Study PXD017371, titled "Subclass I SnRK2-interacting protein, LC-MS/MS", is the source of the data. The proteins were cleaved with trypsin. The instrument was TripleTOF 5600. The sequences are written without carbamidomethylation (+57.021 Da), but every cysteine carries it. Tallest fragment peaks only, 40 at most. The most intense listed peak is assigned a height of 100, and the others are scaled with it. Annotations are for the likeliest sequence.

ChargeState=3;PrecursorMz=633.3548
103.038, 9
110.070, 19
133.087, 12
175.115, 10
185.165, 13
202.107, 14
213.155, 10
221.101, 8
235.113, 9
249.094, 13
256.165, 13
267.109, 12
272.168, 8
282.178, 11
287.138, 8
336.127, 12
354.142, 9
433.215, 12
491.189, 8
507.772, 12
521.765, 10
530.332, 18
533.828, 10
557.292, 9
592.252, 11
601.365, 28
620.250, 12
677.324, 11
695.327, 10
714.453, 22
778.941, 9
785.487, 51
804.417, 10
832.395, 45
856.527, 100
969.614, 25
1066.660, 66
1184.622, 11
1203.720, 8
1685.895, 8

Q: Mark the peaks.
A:
- 530.332: y4
- 601.365: y5 +A
- 714.453: y6 +L
- 785.487: y7 +A
- 856.527: y8 +A
- 969.614: y9 +L
- 1066.660: y10 +P
- 533.828: y10(2+)
- 1203.720: y11 +H
- 778.941: y14(2+) +HSE
- 1685.895: y15 +E
- 695.327: b6
- 832.395: b7 +H
- 521.765: b9(2+) +PL
- 557.292: b10(2+) +A
- 1184.622: b11 +A
- 287.138: y2-NH3
- 677.324: b6-H2O
- 185.165: a2
- 256.165: LAA internal
- 267.109: EH internal
- 354.142: EHS internal
- 110.070: immonium H

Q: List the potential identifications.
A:
  LVEHSEHPLAALALIER: 99%

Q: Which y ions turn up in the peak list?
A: y4, y5, y6, y7, y8, y9, y10, y11, y14 and y15.

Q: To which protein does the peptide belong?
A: (thale cress) hypothetical protein (AT9943_LOCUS7649, A0A7G2EBP1), residues 1714 to 1730; the same sequence is also encoded elsewhere (other genes: 4).

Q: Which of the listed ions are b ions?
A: b6, b7, b9, b10 and b11.